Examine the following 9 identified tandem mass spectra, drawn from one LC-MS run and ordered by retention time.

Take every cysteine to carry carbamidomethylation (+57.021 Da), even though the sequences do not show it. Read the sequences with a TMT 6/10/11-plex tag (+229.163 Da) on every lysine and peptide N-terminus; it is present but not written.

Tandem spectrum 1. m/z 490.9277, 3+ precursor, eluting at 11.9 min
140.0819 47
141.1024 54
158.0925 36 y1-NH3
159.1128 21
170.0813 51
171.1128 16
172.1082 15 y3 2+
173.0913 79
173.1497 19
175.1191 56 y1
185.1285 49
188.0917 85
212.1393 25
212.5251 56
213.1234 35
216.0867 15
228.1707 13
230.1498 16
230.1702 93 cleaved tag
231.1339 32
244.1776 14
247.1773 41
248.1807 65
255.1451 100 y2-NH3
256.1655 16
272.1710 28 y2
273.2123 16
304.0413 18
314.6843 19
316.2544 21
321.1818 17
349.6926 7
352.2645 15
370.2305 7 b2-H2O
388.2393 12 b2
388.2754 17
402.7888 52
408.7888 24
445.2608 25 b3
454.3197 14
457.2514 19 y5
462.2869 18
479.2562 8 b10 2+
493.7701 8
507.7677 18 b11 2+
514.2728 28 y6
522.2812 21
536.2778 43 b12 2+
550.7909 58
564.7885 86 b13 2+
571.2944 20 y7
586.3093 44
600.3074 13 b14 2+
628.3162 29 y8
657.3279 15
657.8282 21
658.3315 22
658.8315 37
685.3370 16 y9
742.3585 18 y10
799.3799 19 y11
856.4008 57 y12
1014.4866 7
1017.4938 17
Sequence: GTGR(me)GGGGGGGGGAPR (highly likely)

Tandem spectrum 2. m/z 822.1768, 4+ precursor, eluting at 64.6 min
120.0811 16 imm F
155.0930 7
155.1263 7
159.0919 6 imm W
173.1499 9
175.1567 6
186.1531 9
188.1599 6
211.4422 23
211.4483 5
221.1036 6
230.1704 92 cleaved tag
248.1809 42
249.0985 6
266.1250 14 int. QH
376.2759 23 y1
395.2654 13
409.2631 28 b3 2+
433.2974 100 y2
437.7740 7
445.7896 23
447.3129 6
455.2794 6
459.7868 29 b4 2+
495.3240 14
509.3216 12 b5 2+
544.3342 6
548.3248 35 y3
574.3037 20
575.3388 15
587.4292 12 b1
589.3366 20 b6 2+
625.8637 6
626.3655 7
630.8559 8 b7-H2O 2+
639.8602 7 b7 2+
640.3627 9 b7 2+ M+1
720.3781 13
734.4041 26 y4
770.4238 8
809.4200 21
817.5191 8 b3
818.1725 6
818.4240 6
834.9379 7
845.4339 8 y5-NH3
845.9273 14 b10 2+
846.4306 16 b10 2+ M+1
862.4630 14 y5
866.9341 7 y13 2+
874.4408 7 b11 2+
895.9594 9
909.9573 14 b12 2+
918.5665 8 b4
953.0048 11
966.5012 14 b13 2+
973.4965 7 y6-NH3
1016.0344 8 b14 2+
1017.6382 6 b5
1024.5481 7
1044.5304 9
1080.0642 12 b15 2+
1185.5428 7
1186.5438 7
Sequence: KTETVCTFQDGALVQHQQWDGK + a sodium ion in place of a proton (+21.982 Da) (site open) (highly likely)

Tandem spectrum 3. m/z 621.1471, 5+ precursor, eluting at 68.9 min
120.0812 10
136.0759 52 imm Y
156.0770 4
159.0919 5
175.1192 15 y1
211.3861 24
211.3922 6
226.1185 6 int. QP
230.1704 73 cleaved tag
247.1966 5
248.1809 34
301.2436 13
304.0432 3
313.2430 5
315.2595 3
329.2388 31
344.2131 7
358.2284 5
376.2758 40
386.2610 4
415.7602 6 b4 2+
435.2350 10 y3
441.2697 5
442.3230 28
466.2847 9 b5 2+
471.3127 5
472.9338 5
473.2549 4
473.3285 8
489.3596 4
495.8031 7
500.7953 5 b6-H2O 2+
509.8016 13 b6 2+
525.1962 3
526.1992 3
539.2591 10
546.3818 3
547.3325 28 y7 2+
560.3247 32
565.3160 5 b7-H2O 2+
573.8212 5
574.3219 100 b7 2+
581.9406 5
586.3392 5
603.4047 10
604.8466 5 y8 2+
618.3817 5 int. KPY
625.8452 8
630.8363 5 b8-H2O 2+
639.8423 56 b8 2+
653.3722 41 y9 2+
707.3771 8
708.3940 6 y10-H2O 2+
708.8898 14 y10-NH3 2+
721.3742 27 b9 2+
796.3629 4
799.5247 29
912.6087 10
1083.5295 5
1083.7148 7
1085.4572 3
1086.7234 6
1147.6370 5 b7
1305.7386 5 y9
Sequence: KGGETSEMYLIQPDTSIKPYR picked at isotope +1 (almost certain)

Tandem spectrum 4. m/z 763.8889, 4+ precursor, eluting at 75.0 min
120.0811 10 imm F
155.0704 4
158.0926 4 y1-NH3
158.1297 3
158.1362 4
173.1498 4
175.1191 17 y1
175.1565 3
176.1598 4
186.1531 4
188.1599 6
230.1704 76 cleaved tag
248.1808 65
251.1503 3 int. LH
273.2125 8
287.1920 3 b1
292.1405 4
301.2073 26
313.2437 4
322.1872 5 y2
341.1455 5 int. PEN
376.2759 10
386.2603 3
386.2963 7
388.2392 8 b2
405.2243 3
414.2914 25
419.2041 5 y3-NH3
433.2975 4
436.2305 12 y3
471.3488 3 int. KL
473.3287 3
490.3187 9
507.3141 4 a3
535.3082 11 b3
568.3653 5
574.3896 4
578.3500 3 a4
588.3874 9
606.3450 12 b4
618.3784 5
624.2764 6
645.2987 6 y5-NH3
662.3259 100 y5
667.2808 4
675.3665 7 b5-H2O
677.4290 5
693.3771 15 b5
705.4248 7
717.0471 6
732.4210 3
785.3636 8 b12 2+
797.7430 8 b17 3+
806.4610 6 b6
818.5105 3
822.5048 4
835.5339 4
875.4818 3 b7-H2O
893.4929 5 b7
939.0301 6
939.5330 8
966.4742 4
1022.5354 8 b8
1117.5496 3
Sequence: GTFASLSELHCDKLHVDPENFR + a sodium ion in place of a proton (+21.982 Da) (site open) (highly likely)

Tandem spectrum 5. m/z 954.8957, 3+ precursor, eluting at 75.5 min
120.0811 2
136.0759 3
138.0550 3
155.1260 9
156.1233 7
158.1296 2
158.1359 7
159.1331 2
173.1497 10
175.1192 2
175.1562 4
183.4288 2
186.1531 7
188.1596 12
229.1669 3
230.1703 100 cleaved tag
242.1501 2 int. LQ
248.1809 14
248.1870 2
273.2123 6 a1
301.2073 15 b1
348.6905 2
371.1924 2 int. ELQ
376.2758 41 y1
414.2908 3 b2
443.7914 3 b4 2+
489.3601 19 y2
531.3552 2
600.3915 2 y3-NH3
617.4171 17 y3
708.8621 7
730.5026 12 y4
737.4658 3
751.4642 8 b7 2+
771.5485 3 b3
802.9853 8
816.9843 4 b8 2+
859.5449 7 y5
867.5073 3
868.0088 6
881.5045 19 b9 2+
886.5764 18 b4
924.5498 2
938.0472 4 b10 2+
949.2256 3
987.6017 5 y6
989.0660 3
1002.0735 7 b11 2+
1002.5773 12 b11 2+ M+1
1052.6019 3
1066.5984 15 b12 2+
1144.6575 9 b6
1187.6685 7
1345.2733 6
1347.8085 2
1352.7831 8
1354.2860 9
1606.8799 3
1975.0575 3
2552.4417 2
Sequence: ALKDEEKMELQEIQLK picked at isotope +1 (highly likely)

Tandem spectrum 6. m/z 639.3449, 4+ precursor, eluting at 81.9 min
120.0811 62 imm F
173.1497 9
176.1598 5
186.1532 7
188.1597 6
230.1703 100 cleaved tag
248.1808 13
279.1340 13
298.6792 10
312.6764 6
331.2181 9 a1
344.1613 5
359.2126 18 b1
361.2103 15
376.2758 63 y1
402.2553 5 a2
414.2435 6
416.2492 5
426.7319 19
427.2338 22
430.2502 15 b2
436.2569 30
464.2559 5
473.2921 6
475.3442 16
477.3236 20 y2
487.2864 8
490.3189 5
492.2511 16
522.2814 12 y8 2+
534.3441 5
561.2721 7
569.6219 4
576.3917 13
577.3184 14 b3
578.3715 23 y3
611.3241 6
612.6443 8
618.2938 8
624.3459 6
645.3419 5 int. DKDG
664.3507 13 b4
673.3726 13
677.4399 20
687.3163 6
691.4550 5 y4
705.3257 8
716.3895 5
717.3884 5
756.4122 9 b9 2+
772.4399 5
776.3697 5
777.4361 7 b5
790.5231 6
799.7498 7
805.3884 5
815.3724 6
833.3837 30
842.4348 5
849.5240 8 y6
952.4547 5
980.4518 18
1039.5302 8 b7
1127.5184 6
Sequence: EAFSLFDKDGDGTITTK + a sodium ion in place of a proton (+21.982 Da) (site open) (highly likely)

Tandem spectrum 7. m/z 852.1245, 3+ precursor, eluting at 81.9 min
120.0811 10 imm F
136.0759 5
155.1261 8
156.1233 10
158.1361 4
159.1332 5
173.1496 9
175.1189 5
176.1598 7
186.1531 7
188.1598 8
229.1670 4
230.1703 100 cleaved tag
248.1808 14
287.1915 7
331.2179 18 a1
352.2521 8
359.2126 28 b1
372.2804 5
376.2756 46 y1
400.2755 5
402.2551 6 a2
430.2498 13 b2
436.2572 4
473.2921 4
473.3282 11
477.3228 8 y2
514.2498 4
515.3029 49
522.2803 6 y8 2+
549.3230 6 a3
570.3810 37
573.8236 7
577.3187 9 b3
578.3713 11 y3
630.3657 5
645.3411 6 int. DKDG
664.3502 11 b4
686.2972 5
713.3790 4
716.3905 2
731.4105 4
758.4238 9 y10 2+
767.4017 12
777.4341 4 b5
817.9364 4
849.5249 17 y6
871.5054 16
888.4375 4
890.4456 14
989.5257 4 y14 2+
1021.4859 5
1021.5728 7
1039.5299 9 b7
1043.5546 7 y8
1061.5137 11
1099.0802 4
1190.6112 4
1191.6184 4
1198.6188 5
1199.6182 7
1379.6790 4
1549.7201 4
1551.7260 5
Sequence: EAFSLFDKDGDGTITTK, carrying a sodium ion in place of a proton (+21.982 Da) at an undetermined site (highly likely)

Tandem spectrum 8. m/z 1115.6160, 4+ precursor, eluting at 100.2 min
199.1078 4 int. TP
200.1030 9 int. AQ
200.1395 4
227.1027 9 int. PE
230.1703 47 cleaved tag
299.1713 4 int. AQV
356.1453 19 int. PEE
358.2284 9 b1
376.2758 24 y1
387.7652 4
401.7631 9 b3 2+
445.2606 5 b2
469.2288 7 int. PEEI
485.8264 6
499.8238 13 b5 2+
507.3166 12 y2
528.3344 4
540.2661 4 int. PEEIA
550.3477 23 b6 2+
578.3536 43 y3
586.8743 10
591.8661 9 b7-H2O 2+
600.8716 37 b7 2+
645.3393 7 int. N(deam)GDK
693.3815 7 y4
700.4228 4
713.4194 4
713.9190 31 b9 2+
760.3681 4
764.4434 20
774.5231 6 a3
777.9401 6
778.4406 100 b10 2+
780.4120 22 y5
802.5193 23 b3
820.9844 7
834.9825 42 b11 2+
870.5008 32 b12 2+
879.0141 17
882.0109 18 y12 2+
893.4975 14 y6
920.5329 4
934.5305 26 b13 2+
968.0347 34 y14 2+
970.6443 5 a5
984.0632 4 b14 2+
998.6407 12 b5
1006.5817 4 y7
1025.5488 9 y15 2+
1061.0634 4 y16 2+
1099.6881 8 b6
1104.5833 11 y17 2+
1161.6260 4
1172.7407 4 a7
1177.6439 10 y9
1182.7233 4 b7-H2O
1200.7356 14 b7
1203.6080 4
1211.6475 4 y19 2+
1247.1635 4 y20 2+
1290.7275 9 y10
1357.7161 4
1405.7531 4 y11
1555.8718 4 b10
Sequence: QSKPVTTPEEIAQVATISAN(deam)GDKDIGNIISDAMK (almost certain)

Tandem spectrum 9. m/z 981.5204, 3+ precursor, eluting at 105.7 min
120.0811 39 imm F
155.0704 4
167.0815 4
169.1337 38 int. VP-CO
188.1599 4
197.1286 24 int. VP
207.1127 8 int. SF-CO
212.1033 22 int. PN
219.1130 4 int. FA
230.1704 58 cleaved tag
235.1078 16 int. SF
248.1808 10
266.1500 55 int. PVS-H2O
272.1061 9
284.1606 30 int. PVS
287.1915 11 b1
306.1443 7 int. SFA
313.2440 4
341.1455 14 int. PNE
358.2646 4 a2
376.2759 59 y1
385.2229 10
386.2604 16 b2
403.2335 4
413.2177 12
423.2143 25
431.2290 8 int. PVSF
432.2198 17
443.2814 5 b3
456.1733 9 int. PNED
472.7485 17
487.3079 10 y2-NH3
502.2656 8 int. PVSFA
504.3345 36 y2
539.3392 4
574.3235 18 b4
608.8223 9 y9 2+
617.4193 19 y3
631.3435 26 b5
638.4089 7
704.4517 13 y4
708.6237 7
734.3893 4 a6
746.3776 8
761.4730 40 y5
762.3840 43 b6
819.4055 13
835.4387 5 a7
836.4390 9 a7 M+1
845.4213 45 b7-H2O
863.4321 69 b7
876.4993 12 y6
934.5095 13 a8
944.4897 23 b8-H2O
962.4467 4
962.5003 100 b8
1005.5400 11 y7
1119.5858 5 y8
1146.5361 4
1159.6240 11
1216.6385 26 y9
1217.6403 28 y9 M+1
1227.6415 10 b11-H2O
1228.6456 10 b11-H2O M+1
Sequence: GVGMGMTVPVSFALFPNEDGSLQK picked at isotope +3 (almost certain)

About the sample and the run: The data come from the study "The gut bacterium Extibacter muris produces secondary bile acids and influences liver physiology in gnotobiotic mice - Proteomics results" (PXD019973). The sample analysed here came from Mus musculus. Conditions of this sample: material: liver. Protein cleavage by trypsin. The data come from Q Exactive HF.